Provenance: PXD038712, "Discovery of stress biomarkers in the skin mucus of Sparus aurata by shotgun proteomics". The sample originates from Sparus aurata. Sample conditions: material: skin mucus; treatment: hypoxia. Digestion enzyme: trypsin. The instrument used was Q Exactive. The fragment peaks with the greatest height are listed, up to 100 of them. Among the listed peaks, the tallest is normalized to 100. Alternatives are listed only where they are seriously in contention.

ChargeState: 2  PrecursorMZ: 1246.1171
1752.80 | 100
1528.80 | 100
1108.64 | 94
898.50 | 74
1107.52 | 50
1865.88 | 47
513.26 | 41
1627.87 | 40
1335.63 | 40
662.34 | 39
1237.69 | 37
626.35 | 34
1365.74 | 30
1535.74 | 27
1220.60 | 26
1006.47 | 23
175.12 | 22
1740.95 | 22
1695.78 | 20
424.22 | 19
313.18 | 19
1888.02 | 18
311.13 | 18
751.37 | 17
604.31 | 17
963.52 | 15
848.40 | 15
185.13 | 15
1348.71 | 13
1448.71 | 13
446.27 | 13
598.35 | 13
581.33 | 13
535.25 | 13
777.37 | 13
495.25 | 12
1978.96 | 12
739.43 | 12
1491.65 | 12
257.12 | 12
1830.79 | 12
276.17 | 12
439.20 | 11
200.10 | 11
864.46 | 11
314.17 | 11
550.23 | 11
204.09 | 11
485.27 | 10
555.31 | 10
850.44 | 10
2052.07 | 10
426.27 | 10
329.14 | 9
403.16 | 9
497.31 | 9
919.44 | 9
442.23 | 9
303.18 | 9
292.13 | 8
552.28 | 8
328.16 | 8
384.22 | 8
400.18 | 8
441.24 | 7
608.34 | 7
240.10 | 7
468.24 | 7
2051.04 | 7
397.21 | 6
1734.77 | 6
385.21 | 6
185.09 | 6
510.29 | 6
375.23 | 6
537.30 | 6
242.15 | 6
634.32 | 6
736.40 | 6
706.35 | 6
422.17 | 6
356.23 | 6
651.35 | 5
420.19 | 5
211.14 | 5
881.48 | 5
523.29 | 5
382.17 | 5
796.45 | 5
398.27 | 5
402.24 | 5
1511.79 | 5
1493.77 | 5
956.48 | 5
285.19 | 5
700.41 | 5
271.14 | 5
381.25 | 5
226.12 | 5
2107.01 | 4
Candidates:
1. ALEAGALLGC[+57.0215]SIDITSAADSEAVTR, 0.99
Modified residues: carbamidomethylation on C10 | Calculated monoisotopic mass: 2490.2272 Da | Share of listed intensity explained: 45% | Bonds covered: 22 of 24 | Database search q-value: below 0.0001 | Neutral mass: 2490.220 Da
Fragment matches:
175.12,y1
185.13,b2
200.10,int AGA
242.15,int GAL
276.17,y2
314.17,b3
329.14,int EAGA
375.23,y3
385.21,b4
424.22,b5-H2O
442.23,b5
446.27,y4
485.27,a6
495.25,b6-H2O
513.26,b6
598.35,a7
608.34,b7-H2O
626.35,b7
662.34,y6
739.43,b8
777.37,y7
796.45,b9
848.40,y8
919.44,y9
956.48,b10
1006.47,y10
1107.52,y11
1220.60,y12
1335.63,y13
1448.71,y14
1535.74,y15
1695.78,y16
1734.77,y17-H2O
1752.80,y17
1865.88,y18
1978.96,y19
2107.01,y21
Apparently also in the isolation window: LAQQYFLVYQEPIPTGQLVQR (2+, m/z 1246.17): y2 303.18, b3 313.18, y3 402.24, b4 441.24, b5 604.31, y6 700.41, b6 751.37, b7 864.46, y8 898.50, b8 963.52, y10 1108.64, y11 1237.69, y12 1365.74, y13 1528.80, y14 1627.87, y15 1740.95, y16 1888.02